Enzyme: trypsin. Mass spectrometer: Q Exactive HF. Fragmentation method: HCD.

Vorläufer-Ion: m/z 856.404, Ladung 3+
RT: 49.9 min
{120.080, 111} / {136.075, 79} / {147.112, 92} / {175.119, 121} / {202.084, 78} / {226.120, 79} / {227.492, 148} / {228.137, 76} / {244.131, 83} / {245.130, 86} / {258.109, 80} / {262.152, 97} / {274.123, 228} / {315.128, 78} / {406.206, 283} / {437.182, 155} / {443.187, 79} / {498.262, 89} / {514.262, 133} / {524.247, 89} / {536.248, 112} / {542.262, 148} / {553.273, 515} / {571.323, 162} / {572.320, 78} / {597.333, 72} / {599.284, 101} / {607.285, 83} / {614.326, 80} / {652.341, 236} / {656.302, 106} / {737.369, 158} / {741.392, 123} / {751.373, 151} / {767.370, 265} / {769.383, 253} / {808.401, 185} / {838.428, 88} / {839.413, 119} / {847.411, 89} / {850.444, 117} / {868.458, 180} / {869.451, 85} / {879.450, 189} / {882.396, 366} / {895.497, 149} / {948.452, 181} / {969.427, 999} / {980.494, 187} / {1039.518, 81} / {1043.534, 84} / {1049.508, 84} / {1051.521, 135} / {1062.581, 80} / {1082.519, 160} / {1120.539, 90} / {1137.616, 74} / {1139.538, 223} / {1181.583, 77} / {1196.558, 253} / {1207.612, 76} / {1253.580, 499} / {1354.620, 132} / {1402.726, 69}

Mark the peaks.
| m/z | ion |
|---|---|
| 175.119 | y1 |
| 262.152 | y2 |
| 406.206 | y4 |
| 553.273 | y5 |
| 652.341 | y6 |
| 767.370 | y7 |
| 882.396 | y8 |
| 969.427 | y9 |
| 1082.519 | y10 |
| 1139.538 | y11 |
| 1196.558 | y12 |
| 1253.580 | y13 |
| 1354.620 | y14 |
| 443.187 | b6 |
| 542.262 | b7 |
| 599.284 | b8 |
| 656.302 | b9 |
| 769.383 | b10 |
| 868.458 | b11 |
| 1039.518 | b14 |
| 536.248 | y5-NH3 |
| 524.247 | b7-H2O |
| 751.373 | b10-H2O |
| 850.444 | b11-H2O |
| 244.131 | a3 |
| 514.262 | a7 |
| 741.392 | a10 |
| 202.084 | internal-GGS |
| 228.137 | internal-GGI |
| 120.080 | immonium F |

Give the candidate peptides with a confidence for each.
N[+0.9840]GVGGGVGGIVGGGSSTGGGLSDDVFGSSR
Confidence: fairly high

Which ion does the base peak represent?
The ion observed at m/z 969.427 is y9. It represents the last 9 residues (SDDVFGSSR), charge 1+.

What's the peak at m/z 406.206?
m/z 406.206 is identified as y4, representing the last 4 residues (GSSR), charge 1+.

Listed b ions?
b6, b7, b8, b9, b10, b11 and b14.

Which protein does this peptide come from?
Desmoplakin (DSP, E1BKT9), residues 2575 to 2604.